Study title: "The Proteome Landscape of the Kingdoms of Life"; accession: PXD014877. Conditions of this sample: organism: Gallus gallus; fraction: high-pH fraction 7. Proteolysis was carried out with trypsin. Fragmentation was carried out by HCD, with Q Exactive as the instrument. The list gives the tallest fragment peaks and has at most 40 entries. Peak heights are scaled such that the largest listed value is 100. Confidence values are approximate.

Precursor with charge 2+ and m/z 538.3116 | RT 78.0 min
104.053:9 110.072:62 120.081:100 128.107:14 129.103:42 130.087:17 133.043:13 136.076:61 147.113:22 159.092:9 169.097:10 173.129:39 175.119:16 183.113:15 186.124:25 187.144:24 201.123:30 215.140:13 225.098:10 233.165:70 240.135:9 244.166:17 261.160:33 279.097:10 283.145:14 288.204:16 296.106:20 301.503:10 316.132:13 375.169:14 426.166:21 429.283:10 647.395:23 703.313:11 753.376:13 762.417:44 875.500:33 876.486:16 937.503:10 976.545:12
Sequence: VTLDFAK(cam)PK (prob. 90%)
Formula: C50H82N12O14 | Theoretical neutral mass: 1074.6073 Da | Mass error: +1.2 ppm | Matched intensity: 43% | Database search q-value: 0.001 | Order not shown by the fragments: F5-A6
Interpreted peaks:
104.053 9 n/a
110.072 62 n/a
120.081 100 immonium F
128.107 14 n/a
129.103 42 y1-H2O
130.087 17 y1-NH3
133.043 13 n/a
136.076 61 n/a
147.113 22 y1
159.092 9 n/a
169.097 10 n/a
173.129 39 a2
175.119 16 n/a
183.113 15 b2-H2O
186.124 25 n/a
187.144 24 n/a
201.123 30 b2
215.140 13 n/a
225.098 10 n/a
233.165 70 n/a
240.135 9 n/a
244.166 17 y2
261.160 33 n/a
279.097 10 n/a
283.145 14 n/a
288.204 16 n/a
296.106 20 n/a
301.503 10 n/a
316.132 13 n/a
375.169 14 n/a
426.166 21 n/a
429.283 10 y3
647.395 23 y5
703.313 11 n/a
753.376 13 n/a
762.417 44 y6
875.500 33 y7
876.486 16 n/a
937.503 10 n/a
976.545 12 y8